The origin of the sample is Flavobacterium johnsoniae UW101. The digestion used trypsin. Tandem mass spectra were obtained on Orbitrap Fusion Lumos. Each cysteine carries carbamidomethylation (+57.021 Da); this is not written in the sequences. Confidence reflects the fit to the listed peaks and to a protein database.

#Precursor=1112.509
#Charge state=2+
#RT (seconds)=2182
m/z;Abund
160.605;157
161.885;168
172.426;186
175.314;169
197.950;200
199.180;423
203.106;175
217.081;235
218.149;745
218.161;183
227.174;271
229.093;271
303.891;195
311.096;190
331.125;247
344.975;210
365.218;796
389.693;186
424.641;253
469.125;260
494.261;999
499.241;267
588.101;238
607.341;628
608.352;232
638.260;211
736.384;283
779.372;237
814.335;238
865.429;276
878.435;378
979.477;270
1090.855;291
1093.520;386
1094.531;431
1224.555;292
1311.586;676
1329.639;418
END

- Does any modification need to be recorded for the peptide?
  None to report.

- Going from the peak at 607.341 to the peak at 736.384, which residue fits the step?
  Gap 129.043: glutamate (E), residue mass 129.043.

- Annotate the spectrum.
  y2 +AK at 218.15, y3 +F at 365.22, y4 +E at 494.26, y5 +I at 607.34, y6 +E at 736.38, y7 +E at 865.43, y8 +N at 979.48, y9 +N at 1093.52, y10 +M at 1224.56, y11 +S at 1311.59, b2 +LL at 227.17, a2 at 199.18, internal-SE at 217.08, internal-NN at 229.09, internal-SEN at 331.13, y9 iso1 at 1094.53

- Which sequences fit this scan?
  {"LLSENNNQSMNNEEIEFAK": 0.99}